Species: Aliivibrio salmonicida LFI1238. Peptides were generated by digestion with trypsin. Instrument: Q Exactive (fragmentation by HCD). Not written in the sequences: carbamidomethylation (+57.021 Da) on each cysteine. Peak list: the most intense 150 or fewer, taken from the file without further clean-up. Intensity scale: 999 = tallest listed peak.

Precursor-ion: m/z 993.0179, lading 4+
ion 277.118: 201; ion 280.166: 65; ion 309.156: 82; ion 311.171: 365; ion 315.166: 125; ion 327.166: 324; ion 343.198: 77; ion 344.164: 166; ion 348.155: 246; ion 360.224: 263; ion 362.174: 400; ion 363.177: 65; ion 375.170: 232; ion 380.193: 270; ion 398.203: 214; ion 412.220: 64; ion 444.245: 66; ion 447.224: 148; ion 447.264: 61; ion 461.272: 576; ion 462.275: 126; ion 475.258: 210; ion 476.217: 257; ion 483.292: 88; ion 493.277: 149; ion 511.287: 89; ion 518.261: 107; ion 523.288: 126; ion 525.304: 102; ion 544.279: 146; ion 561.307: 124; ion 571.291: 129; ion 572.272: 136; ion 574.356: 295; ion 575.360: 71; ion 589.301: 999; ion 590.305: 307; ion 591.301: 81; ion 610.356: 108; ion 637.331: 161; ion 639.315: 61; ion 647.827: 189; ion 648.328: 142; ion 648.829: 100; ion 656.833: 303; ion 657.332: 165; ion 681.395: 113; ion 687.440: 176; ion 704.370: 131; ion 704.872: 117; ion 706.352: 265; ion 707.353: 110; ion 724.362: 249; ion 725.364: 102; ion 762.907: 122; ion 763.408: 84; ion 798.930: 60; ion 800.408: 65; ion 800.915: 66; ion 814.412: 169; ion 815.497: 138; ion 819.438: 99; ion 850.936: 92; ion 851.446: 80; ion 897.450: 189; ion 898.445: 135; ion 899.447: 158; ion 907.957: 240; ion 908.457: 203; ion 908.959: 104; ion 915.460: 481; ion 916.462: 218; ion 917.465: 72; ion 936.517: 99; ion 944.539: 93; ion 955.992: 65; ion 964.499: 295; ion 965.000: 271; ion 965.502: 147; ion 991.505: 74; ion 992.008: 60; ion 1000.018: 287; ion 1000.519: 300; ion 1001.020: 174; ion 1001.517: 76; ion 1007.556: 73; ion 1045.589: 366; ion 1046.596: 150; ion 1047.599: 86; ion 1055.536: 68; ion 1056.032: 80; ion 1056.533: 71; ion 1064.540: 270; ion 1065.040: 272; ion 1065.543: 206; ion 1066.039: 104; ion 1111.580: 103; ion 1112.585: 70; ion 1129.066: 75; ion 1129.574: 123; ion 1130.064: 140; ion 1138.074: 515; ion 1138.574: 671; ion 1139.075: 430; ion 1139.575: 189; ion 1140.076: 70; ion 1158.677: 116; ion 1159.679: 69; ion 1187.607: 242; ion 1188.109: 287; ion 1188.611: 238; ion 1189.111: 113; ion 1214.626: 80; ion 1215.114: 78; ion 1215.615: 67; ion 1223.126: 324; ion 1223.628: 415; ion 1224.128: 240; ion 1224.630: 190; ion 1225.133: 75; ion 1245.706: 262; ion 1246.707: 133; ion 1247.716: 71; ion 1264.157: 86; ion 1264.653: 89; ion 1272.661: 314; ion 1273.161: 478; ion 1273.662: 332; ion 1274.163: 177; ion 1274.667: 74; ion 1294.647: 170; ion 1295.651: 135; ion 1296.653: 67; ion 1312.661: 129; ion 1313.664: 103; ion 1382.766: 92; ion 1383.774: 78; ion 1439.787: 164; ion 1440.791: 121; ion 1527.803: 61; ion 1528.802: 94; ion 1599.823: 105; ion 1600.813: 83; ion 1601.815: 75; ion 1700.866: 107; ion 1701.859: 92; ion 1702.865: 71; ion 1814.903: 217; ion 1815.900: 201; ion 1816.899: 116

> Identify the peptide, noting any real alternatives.
ITM[Oxidation]LNPQTPVNSIVAVFEAINTCGHSITEQLLTNVK (secure, 99%)

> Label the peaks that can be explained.
mz,ion
360.224,y3
461.272,y4
574.356,y5
687.440,y6
815.497,y7
944.539,y8
1045.589,y9
1158.677,y10
1245.706,y11
1382.766,y12
1439.787,y13
1599.823,y14
800.408,y14++
1700.866,y15
850.936,y15++
1814.903,y16
907.957,y16++
964.499,y17++
1000.018,y18++
1064.540,y19++
1138.074,y20++
1187.607,y21++
1223.126,y22++
1272.661,y23++
1527.803,y28++
362.174,b3
475.258,b4
589.301,b5
814.412,b7
915.460,b8
1111.580,b10
1312.661,b12
343.198,y3-NH3
444.245,y4-NH3
899.447,y16-NH3++
955.992,y17-NH3++
1055.536,y19-H2O++
1129.066,y20-H2O++
1264.157,y23-NH3++
344.164,b3-H2O
525.304,b5-CH4SO
571.291,b5-H2O
572.272,b5-NH3
897.450,b8-H2O
1294.647,b12-H2O
447.264,a4
561.307,a5
277.118,internal FE
309.156,internal PQT-H2O
311.171,internal PVN
315.166,internal NSI
327.166,internal PQT
348.155,internal FEA
375.170,internal M[Oxidation]LN
398.203,internal PVNS
412.220,internal TPVN
447.224,internal AVFE
476.217,internal TM[Oxidation]LN
511.287,internal PVNSI
523.288,internal PQTPV
610.356,internal PVNSIV
637.331,internal PQTPVN
363.177,b3 13C
462.275,y4 13C
575.360,y5 13C
590.305,b5 13C
800.915,y14++ 13C
898.445,b8-H2O 13C
908.457,y16++ 13C
908.959,y16++ 13C2
916.462,b8 13C
917.465,b8 13C2
965.000,y17++ 13C
965.502,y17++ 13C2
1000.519,y18++ 13C
1001.020,y18++ 13C2
1001.517,y18++ 13C3
1046.596,y9 13C
1047.599,y9 13C2
1056.032,y19-H2O++ 13C
1056.533,y19-H2O++ 13C2
1065.040,y19++ 13C
1065.543,y19++ 13C2
1066.039,y19++ 13C3
1112.585,b10 13C
1129.574,y20-H2O++ 13C
1138.574,y20++ 13C
1139.075,y20++ 13C2
1139.575,y20++ 13C3
1159.679,y10 13C
1188.109,y21++ 13C
1188.611,y21++ 13C2
1189.111,y21++ 13C3
1223.628,y22++ 13C
1224.128,y22++ 13C2
1224.630,y22++ 13C3
1246.707,y11 13C
1247.716,y11 13C2
1264.653,y23-NH3++ 13C
1273.161,y23++ 13C
1273.662,y23++ 13C2
1274.163,y23++ 13C3
1295.651,b12-H2O 13C
1296.653,b12-H2O 13C2
1313.664,b12 13C
1383.774,y12 13C
1440.791,y13 13C
1600.813,y14 13C
1601.815,y14 13C2
1701.859,y15 13C
1702.865,y15 13C2
1815.900,y16 13C
1816.899,y16 13C2

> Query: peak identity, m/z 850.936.
m/z 850.936 is labelled y15++, which refers to the last 15 residues (TCGHSITEQLLTNVK), charge 2+.

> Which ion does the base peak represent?
The ion b5 gives the peak at m/z 589.301; it corresponds to the first 5 residues (ITMLN), charge 1+.

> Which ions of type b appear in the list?
b3, b4, b5, b7, b8, b10 and b12.

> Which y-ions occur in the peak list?
y3, y4, y5, y6, y7, y8, y9, y10, y11, y12, y13, y14, y15, y16, y17, y18, y19, y20, y21, y22, y23 and y28.